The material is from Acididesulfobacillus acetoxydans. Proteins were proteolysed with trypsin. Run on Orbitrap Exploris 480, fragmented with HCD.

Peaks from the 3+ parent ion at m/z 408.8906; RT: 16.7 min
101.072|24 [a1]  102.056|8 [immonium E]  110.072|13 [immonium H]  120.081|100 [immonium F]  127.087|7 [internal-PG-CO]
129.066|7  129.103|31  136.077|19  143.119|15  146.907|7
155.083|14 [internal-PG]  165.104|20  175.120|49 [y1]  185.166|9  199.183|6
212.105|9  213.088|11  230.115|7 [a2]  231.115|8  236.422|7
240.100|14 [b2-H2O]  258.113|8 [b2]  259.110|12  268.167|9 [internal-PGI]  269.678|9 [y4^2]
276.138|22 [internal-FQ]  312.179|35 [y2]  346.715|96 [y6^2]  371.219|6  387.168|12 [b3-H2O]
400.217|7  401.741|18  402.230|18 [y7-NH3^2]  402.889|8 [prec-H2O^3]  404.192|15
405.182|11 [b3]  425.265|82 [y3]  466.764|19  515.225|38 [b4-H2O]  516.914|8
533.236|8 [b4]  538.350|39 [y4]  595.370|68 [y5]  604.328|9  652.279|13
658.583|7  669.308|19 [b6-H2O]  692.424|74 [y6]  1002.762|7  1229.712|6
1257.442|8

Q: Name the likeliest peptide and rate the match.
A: QEFQPGILHR
Est. probability: 99%
Next best: -

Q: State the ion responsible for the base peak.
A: The identity of the m/z 120.081 peak is immonium F: the immonium ion of phenylalanine.

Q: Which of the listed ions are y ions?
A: y1, y2, y3, y4, y5 and y6.

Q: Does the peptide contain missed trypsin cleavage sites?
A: No.